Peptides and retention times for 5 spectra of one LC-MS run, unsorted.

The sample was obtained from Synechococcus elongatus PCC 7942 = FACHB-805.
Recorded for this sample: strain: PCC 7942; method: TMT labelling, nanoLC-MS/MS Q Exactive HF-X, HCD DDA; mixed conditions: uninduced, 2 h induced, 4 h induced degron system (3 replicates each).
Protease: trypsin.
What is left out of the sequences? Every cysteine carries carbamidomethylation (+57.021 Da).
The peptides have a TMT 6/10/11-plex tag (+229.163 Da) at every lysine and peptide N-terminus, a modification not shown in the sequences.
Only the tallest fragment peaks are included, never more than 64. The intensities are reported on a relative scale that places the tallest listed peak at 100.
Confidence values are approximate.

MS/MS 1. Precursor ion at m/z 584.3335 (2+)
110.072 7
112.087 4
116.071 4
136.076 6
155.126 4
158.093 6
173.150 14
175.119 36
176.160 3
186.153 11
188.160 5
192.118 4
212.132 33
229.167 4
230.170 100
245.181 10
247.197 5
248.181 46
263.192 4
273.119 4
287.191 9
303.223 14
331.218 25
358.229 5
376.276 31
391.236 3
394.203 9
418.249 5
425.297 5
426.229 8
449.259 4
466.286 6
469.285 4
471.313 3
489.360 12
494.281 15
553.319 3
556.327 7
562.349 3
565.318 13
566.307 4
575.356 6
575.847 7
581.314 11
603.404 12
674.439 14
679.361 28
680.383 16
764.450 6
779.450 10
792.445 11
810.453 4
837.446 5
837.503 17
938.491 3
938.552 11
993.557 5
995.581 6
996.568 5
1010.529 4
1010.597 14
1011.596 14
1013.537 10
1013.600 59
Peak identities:
whole tag	230.170
y_1	175.119
b_1	331.218
b_4	680.383
a_1	303.223
b_3	581.314
b_5	779.450
y_1-NH3	158.093
immonium Y	136.076
b_2	418.249
y_7	837.446
y_2-NH3	273.119
immonium R-NH3	112.087
a_3	553.319
First choice: TSYVVVDR (0.99)
RT: 33.3 min

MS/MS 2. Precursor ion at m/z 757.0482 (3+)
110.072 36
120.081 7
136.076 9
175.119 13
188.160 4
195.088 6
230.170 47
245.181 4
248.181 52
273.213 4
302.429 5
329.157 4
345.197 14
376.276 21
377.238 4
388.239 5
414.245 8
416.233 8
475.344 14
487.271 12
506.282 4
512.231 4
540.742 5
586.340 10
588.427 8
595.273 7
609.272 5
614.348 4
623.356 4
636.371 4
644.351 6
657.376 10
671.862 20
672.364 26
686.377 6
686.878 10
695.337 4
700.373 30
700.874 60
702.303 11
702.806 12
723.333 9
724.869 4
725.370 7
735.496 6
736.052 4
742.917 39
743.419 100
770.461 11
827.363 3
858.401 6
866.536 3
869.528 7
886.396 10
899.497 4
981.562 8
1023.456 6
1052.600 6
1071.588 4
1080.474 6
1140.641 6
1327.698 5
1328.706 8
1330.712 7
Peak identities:
whole tag	230.170
immonium H	110.072
y_1	376.276
y_2	475.344
b_10++ 13C	702.806
b_10++	702.303
b_5	886.396
b_4	723.333
immonium Y	136.076
y_3	588.427
y_6	981.562
immonium F	120.081
y_4	735.496
y_7	1052.600
a_5	858.401
b_6	1023.456
b_7	1080.474
b_7++	540.742
b_8++	609.272
a_4	695.337
b_6++	512.231
b_2	506.282
b_1	377.238
y_5	866.536
First choice: FEGCYHGHADMFLVK (0.99)
RT: 51.9 min

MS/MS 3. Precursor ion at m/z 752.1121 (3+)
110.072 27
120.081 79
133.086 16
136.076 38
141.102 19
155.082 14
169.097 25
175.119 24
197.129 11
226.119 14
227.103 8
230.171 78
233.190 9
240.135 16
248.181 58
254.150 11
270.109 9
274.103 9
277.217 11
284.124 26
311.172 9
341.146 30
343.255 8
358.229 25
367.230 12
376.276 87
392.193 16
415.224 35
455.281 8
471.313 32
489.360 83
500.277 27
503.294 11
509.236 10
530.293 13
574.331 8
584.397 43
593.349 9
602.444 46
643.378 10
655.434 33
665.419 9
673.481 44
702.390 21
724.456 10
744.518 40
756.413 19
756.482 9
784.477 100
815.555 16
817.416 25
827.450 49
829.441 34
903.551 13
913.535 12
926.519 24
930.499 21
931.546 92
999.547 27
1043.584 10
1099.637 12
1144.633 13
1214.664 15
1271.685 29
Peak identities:
b_5	784.477
b_6	931.546
y_1	376.276
y_2	489.360
immonium F	120.081
whole tag	230.171
y_15-NH3++	827.450
y_3	602.444
y_4	673.481
b_3	584.397
y_5	744.518
b_4	655.434
b_2	471.313
int. PADG	341.146
b_10	1271.685
int. PAD	284.124
b_1	358.229
int. PA	169.097
int. PA-CO	141.102
int. PAA	240.135
y_6	815.555
b_9	1214.664
int. GP	155.082
int. GPA	226.119
a_6	903.551
b_6-H2O	913.535
b_8	1099.637
int. PADGPA	509.236
int. PAAA	311.172
int. DGP	270.109
a_5	756.482
First choice: QIIAEFPADGPAAAAILK (0.99)
Apparently also in the isolation window: HYLADLGITLIDQAGGITR, charge 3, m/z 752.76; its peaks: y_1 175.119, y_5 503.294, b_2 530.293, y_6 574.331, b_3 643.378, y_7 702.390, y_8 817.416, b_5 829.441, y_9 930.499, b_7 999.547, y_10 1043.584, y_11 1144.633
RT: 85.4 min

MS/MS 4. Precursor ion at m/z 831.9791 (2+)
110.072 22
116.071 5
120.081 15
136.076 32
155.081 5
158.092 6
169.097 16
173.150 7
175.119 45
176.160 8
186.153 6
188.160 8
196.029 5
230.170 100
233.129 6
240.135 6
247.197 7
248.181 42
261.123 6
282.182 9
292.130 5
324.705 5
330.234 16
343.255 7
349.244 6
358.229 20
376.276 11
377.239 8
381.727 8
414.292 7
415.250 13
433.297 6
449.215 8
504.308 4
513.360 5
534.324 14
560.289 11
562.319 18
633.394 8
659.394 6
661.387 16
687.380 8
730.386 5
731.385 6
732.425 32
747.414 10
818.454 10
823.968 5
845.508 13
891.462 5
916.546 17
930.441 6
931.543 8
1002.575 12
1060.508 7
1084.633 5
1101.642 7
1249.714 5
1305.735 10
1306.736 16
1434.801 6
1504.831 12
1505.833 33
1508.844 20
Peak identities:
whole tag	230.170
y_1	175.119
immonium Y	136.076
b_5	732.425
b_1	358.229
b_3	562.319
b_7	916.546
y_12 13C	1306.736
a_1	330.234
b_4	661.387
int. AP	169.097
immonium F	120.081
a_3	534.324
b_6	845.508
b_2	415.250
y_9	1002.575
y_6	747.414
y_12	1305.735
y_7	818.454
int. IAP	282.182
y_3-NH3	449.215
a_4	633.394
y_8	931.543
y_10	1101.642
y_1-NH3	158.092
int. APA	240.135
y_6-NH3	730.386
b_9	1084.633
int. YQ	292.130
First choice: QGFVAIAPAIYQR (0.99)
RT: 66.6 min

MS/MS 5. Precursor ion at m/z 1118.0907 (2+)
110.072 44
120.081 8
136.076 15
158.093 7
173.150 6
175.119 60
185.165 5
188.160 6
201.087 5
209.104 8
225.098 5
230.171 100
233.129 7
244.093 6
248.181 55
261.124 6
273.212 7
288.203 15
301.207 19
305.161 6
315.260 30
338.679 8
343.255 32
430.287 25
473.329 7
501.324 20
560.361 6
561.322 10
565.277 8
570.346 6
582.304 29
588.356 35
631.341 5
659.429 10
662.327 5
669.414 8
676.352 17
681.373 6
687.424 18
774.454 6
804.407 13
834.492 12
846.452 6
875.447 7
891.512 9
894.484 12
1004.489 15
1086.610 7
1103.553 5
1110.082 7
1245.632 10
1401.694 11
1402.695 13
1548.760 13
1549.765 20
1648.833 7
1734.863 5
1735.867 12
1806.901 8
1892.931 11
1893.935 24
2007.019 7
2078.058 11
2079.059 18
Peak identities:
whole tag	230.171
y_1	175.119
b_4	588.356
b_1	343.255
a_1	315.260
b_2	430.287
y_18 13C	1893.935
y_14 13C	1549.765
b_3	501.324
b_5	687.424
y_13 13C	1402.695
y_14	1548.760
b_6	834.492
y_18	1892.931
y_13	1401.694
a_5	659.429
b_7	891.512
immonium F	120.081
b_5-H2O	669.414
a_3	473.329
y_1-NH3	158.093
a_4	560.361
b_4-H2O	570.346
y_7	846.452
y_16	1734.863
y_5	662.327
First choice: ISASVFGANNAQALQLMDR (0.99)
RT: 78.2 min